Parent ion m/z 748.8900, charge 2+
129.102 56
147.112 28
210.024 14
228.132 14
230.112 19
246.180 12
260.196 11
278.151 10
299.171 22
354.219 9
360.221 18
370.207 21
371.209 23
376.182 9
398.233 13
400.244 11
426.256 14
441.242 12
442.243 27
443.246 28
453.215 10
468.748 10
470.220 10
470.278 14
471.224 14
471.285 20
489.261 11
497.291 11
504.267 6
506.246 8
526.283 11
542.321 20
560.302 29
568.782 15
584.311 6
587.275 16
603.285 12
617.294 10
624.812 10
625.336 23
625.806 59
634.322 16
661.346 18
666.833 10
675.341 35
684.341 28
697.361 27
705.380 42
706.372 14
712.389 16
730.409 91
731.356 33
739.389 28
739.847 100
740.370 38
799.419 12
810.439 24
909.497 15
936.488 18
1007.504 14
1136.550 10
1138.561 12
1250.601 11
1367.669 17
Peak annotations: y1-18 (129.102) | y1 (147.112) | y2 (246.180) | y3 (360.221) | b8^2 (468.748) | y4 (489.261) | b9^2 (504.267) | y5 (560.302) | b10^2 (568.782) | b5 (587.275) | b11-17^2 (617.294) | y11-18^2 (624.812) | b11^2 (625.806) | b12-17^2 (666.833) | b12^2 (675.341) | y12^2 (684.341) | y6 (697.361) | precursor-18^2 (739.389) | b7 (799.419) | y7 (810.439) | y8 (909.497) | b8 (936.488) | y9-17 (1007.504) | b10 (1136.550) | y10 (1138.561) | b11 (1250.601) | y12 (1367.669)
Sequences that fit:
  KTQNDVLHAENVK picked at isotope +1 90%
Formula: C63H106N20O22
Monoisotopic mass: 1494.7791 Da
Intensity explained: 41%
Source protein: Radixin (RDX, P35241)
Location: 544-556

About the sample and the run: Organism: Homo sapiens. The sample: material: glioblastoma cell line cells. Fragmentation method: HCD.